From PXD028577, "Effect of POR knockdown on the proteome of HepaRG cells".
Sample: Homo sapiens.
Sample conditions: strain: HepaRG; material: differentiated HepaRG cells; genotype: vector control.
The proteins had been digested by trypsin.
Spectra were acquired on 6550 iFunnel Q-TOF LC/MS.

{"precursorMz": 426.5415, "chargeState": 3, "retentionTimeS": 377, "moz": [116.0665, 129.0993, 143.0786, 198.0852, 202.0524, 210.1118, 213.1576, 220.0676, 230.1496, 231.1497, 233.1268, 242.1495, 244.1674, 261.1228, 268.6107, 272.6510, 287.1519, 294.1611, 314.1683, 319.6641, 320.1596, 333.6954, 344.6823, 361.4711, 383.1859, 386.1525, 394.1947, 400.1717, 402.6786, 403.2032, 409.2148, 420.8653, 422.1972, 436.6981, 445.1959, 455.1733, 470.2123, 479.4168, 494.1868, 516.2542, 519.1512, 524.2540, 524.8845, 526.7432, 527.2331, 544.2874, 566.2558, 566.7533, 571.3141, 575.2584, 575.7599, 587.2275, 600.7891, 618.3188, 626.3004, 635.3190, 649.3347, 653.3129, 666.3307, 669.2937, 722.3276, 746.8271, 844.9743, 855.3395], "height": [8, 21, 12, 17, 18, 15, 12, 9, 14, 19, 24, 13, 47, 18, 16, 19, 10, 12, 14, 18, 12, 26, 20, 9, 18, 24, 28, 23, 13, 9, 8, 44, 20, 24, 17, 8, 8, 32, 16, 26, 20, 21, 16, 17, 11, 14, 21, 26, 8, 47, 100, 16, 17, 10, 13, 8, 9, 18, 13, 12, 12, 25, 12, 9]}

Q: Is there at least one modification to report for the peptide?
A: Yes, record carbamidomethylation on C4.

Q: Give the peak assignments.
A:
575.26 y9++
244.17 y2
420.87 prec-NH3+++
566.75 y9-NH3++
436.70 y7-NH3++
566.26 b9++
272.65 y4++
445.20 y7++
526.74 y8++
544.29 y4

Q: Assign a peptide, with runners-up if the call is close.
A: {"KPYC[+57.0215]NAHYPK": "firm, 98%"}

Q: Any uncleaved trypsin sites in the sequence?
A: No missed sites.

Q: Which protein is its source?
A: LIM and SH3 domain protein 1 (LASP1, Q14847), residues 50 to 59; it is shared, with other genes numbering 1.

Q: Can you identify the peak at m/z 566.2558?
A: The annotation at m/z 566.2558 is b9++, which stands for the first 9 residues (KPYCNAHYP), charge 2+.

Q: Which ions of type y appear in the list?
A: y2, y4, y7, y8 and y9.